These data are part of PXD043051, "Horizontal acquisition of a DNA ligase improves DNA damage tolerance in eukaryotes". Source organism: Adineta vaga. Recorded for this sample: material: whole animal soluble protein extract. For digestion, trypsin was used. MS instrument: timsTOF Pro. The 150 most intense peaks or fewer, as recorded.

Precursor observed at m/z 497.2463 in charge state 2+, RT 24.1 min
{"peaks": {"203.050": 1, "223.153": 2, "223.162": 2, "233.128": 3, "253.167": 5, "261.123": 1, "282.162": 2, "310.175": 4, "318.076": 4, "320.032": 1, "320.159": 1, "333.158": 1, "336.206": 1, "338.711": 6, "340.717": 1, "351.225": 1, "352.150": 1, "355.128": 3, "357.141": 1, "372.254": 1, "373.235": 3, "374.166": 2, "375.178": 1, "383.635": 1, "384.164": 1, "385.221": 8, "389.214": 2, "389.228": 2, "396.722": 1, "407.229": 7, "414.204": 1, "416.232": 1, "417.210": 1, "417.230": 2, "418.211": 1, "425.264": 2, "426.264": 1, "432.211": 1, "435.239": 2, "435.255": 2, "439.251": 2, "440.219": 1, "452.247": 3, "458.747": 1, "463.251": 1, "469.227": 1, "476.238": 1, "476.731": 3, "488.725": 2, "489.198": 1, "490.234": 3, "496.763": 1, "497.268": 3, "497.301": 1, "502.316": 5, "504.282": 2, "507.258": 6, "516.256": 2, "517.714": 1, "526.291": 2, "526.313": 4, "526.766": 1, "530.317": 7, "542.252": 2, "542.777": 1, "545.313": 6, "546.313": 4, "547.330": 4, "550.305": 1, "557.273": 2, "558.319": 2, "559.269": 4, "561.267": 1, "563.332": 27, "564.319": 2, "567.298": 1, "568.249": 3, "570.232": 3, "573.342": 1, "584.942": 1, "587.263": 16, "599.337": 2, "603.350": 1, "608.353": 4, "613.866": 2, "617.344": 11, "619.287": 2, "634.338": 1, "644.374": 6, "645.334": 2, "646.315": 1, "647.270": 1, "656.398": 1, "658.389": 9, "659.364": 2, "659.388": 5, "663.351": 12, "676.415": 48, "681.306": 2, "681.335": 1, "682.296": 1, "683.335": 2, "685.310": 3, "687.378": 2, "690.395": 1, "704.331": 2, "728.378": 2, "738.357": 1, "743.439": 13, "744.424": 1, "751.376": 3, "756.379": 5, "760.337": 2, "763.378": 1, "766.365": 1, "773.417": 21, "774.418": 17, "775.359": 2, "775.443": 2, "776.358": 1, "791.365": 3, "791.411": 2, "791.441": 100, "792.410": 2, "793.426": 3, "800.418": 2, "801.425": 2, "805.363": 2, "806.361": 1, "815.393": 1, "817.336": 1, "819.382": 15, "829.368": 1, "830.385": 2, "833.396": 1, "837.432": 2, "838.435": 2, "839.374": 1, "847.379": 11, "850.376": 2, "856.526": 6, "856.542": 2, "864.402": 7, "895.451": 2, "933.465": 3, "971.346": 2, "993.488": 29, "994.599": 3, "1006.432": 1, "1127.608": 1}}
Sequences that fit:
1. [Acetyl]-C[Carbamidomethyl]DIRPYK	0.99
Chemical formula: C43H68N12O13S
Precursor mass error: +3.1 ppm
Explained intensity: 45%
Cleavages seen: 6 of 6
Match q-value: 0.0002
Observed mass: 992.478 Da
Order taken from the database: none
Fragment assignments:
203.050 → b1
233.128 → PY-CO internal
261.123 → PY internal
310.175 → y2
318.076 → b2
338.711 → y5(2+)
385.221 → DIR internal
407.229 → y3
559.269 → a4
563.332 → y4
570.232 → b4-NH3
587.263 → b4
676.415 → y5
791.441 → y6
819.382 → a6
829.368 → b6-H2O
847.379 → b6
993.488 → p